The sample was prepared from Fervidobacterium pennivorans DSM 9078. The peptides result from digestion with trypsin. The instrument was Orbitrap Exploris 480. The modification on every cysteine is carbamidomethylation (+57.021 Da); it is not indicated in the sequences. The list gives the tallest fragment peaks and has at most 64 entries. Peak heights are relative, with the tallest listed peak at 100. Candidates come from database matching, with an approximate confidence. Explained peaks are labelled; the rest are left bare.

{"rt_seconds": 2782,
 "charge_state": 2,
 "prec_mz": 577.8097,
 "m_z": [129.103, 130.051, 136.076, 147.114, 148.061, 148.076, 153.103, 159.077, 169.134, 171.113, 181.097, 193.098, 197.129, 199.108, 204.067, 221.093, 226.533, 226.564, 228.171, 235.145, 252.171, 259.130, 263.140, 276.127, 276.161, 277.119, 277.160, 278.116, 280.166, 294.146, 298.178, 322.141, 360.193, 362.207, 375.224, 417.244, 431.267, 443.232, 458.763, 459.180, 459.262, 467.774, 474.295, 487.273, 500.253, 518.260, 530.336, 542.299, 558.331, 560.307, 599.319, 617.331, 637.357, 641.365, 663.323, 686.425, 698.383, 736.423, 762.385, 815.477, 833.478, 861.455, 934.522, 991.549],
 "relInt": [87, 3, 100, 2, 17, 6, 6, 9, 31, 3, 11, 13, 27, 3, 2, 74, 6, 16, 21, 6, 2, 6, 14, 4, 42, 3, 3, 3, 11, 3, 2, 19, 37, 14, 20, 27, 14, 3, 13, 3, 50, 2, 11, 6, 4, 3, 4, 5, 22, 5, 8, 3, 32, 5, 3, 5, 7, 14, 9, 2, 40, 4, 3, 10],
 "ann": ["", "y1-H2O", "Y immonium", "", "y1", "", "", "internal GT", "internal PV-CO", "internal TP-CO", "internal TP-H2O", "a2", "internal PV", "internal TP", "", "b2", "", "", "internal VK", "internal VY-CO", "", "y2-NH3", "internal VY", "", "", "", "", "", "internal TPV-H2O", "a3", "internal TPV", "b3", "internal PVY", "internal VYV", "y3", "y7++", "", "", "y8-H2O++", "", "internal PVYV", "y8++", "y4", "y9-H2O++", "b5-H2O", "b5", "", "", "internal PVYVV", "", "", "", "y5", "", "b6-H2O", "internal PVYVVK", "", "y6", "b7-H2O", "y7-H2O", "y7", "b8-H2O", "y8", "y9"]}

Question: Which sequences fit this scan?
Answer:
- YGTPVYVVKE (prob. 99%)